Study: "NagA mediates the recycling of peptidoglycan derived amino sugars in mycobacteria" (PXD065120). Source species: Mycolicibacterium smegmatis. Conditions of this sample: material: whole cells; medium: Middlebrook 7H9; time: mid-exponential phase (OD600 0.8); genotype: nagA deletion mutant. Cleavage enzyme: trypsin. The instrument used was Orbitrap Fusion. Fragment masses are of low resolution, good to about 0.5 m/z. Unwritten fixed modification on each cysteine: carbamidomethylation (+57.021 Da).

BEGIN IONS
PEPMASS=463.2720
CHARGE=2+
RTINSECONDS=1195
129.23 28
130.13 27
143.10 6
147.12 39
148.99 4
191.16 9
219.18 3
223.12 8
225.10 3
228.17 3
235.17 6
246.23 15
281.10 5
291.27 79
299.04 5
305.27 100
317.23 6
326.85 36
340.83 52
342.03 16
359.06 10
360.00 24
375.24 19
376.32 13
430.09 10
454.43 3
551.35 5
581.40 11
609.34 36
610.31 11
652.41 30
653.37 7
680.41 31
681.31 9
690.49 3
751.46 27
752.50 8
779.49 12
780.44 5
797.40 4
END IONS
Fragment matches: y1-H2O (129.23); y1 (147.12); a2 (191.16); b2 (219.18); y2 (246.23); b5^2+ (305.27); y3 (317.23); b6^2+ (340.83); b3 (375.24); y5 (551.35); a5 (581.40); b5 (609.34); b5 isotope (610.31); b6 (680.41); b6 isotope (681.31); y6-NH3 (690.49); a7 (751.46); b7 (779.49); b7 isotope (780.44)
Top hit: AFRPHAVK (confident)
Mods: none | Calculated mass: 924.5294 Da | Error: +0.1 ppm | Bond coverage: 5 of 7 | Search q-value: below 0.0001 | Taxon: Mycolicibacterium smegmatis | Stretches of unproven order: A1-F2, P4-H5